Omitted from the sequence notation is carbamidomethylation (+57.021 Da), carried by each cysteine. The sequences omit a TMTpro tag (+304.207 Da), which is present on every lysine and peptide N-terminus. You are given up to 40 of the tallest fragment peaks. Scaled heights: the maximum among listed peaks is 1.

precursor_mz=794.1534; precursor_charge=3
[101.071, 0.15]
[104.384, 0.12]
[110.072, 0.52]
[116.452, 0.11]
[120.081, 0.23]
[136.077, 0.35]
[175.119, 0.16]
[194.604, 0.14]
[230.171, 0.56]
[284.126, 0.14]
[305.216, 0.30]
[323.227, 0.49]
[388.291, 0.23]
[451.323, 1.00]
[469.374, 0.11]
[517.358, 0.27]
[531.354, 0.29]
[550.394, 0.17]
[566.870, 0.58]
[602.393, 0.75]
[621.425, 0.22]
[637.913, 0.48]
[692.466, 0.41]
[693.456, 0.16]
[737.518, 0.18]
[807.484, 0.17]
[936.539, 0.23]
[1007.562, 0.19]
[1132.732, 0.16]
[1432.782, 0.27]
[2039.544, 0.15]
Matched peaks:
| m/z | ion |
|---|---|
| 451.32 | y1 |
| 621.43 | y3 |
| 692.47 | y4 |
| 807.48 | y5 |
| 936.54 | y6 |
| 1007.56 | y7 |
| 737.52 | b1 |
| 531.35 | b5^2+ |
| 1132.73 | b6 |
| 566.87 | b6^2+ |
| 602.39 | b7^2+ |
| 637.91 | b8^2+ |
| 305.22 | cleaved tag |
Candidate: KAPGVAAAVAEDAGLK (confidence 99%)
PTMs: only the fixed ones
Elemental formula: C88[13C]21H185N21[15N]6O30
Mass error: +3.2 ppm
Explained intensity: 53%
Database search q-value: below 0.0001
Protein match: DCN1-like protein 5 (Dcun1d5, Q9CXV9)
Location: 8-23
Taxon: Mus musculus
Order not shown by the fragments: A2-V5, G14-L15

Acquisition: Source species: Mus musculus. Conditions of this sample: material: medial prefrontal cortex. Digestion: trypsin. Data were collected on Orbitrap Fusion Lumos.